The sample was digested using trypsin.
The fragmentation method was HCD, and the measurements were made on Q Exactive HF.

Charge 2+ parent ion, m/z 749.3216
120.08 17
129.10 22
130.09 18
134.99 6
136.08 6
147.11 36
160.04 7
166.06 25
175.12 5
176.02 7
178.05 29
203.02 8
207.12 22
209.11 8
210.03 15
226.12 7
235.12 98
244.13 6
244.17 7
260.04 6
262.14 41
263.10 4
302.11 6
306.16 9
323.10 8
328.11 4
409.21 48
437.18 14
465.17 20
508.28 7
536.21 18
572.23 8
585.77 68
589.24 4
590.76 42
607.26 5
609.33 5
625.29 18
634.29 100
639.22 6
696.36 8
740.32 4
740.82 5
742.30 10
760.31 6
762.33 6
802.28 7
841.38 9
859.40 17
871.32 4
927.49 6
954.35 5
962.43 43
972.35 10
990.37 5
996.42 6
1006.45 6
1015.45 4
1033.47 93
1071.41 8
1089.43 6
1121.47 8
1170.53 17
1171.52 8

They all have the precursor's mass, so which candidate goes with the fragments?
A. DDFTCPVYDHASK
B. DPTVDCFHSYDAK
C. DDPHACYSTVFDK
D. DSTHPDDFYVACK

Choose C, DDPHACYSTVFDK.

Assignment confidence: 99%
Labelled peaks:
| m/z | ion |
|---|---|
| 147.11 | y1 |
| 262.14 | y2 |
| 409.21 | y3 |
| 508.28 | y4 |
| 609.33 | y5 |
| 696.36 | y6 |
| 962.43 | y8 |
| 1033.47 | y9 |
| 1170.53 | y10 |
| 585.77 | y10(2+) |
| 634.29 | y11(2+) |
| 328.11 | b3 |
| 465.17 | b4 |
| 536.21 | b5 |
| 639.22 | b6 |
| 802.28 | b7 |
| 990.37 | b9 |
| 1089.43 | b10 |
| 129.10 | y1-H2O |
| 130.09 | y1-NH3 |
| 244.13 | y2-H2O |
| 1015.45 | y9-H2O |
| 625.29 | y11-H2O(2+) |
| 871.32 | b8-H2O |
| 972.35 | b9-H2O |
| 437.18 | a4 |
| 740.32 | p-H2O(2+) |
| 207.12 | PH-CO internal |
| 209.11 | HA internal |
| 235.12 | PH internal |
| 263.10 | FD internal |
| 306.16 | PHA internal |
| 572.23 | PHACY internal |
| 120.08 | imm(F) |
| 136.08 | imm(Y) |
| 740.82 | p-H2O(2+) M+1 |